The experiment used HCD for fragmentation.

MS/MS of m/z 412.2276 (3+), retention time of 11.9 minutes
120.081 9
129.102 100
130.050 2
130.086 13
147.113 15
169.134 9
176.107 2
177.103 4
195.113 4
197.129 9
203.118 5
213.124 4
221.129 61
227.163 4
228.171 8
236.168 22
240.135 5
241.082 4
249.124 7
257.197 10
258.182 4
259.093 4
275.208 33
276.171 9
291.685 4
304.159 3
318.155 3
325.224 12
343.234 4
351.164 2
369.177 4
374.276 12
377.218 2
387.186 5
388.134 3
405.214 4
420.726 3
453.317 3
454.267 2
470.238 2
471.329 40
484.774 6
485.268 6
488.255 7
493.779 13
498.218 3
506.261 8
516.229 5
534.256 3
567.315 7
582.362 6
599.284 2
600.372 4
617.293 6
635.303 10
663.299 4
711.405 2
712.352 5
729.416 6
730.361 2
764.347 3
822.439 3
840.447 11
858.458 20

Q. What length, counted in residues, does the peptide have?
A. The peptide is 10 residues long.

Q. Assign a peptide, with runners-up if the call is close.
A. TFKEEEPVKK, confident, 99%

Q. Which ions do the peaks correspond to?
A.
imm F 120.08
y1-H2O 129.10
y1-NH3 130.09
y1 147.11
internal PV-CO 169.13
internal PV 197.13
a2 221.13
internal VK 228.17
y4++ 236.17
internal EE-H2O 241.08
b2 249.12
y2-H2O 257.20
y2-NH3 258.18
internal EE 259.09
y2 275.21
internal FK 276.17
y5-H2O++ 291.69
b5++ 318.16
internal PVK 325.22
internal KEE-H2O 369.18
y3 374.28
b3 377.22
internal KEE 387.19
internal EEE 388.13
internal FKE 405.21
y7-H2O++ 420.73
y4-H2O 453.32
internal EPVK 454.27
y4 471.33
y8-H2O++ 484.77
y8-NH3++ 485.27
b4-H2O 488.26
y8++ 493.78
b4 506.26
internal KEEE 516.23
internal FKEE 534.26
y9++ 567.32
y5-H2O 582.36
y5 600.37
b5-H2O 617.29
b5 635.30
y6-H2O 711.41
y6 729.42
b6 764.35
y7-H2O 840.45
y7 858.46